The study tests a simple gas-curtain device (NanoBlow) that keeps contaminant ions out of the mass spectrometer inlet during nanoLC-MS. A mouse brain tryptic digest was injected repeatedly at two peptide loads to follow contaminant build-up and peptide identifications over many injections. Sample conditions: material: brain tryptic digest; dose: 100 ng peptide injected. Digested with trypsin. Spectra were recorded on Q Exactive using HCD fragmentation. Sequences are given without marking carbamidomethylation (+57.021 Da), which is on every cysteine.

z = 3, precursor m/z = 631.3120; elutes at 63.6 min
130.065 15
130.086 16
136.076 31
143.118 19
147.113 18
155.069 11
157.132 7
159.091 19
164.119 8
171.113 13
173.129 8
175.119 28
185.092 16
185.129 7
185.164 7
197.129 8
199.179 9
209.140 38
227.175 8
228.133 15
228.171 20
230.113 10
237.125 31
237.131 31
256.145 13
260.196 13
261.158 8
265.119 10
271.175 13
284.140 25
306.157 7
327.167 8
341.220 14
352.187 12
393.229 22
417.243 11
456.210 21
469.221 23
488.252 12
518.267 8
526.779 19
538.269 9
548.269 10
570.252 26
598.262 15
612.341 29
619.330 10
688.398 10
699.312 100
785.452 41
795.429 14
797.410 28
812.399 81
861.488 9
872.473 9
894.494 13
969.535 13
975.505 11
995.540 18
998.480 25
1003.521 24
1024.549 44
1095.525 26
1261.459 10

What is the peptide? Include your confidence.
VKPASAENPWLTEYMR (prob. 0.90)

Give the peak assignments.
  175.12 y1
  306.16 y2
  469.22 y3
  598.26 y4
  699.31 y5
  812.40 y6
  998.48 y7
  1095.53 y8
  548.27 y8^2
  228.17 b2
  797.41 b8
  230.11 internal ASA
  327.17 internal PASA
  456.21 internal PASAE
  570.25 internal PASAEN
  136.08 immonium Y
  159.09 immonium W

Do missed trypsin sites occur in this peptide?
Missed cleavages: none.

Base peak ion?
m/z 699.312, ion y5, the last 5 residues (TEYMR), charge 1+.

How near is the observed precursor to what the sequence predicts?
Against the calculated m/z of 631.3172, the error is -8.3 ppm.

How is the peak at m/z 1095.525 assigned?
The signal at m/z 1095.525 is annotated y8: the last 8 residues (PWLTEYMR), charge 1+.